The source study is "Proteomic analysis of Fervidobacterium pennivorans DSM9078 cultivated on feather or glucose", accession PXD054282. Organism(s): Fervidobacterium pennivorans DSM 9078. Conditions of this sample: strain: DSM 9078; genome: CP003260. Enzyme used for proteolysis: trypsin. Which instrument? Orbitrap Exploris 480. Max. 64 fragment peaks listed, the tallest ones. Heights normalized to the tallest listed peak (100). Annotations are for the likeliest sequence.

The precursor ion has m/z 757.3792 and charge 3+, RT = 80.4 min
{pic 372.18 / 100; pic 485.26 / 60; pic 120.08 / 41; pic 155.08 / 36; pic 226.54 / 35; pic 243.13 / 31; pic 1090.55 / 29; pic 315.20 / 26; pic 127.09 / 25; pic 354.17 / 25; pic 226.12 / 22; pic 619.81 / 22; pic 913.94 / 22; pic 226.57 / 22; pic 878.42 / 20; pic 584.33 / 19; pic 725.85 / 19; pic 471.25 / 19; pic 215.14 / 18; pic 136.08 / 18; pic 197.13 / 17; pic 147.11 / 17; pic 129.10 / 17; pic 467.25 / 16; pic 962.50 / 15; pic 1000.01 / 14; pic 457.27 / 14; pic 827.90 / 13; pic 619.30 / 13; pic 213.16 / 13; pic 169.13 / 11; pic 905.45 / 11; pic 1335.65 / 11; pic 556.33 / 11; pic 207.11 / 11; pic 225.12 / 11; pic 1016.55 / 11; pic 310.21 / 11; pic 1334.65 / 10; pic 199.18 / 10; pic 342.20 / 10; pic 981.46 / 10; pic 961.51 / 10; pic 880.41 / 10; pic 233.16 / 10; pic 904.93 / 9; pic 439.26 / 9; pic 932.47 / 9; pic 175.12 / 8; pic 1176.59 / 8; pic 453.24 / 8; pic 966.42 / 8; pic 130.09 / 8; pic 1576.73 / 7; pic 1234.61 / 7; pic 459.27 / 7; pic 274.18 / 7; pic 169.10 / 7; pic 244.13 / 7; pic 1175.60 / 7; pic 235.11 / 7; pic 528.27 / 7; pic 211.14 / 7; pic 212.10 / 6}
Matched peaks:
Imm-F	120.08
y1	175.12
a3	244.13
y5	459.27
y6	619.30
y8	880.41
y9	981.46
y18^2	1000.01
b11	1176.59
y14	1576.73
Interpretation: DGVPVLIHDETLTNFC[+57.0215]GAGVR
Certainty: 90%
Lower-ranked matches: nothing close
PTMs: carbamidomethylation on C16; Molecular formula: C98H156N28O32S; Monoisotopic mass: 2269.1161 Da; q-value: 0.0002; Residues the ladder does not order: D1-V3, P4-I7, H8-T11, N14-F15, G17-V20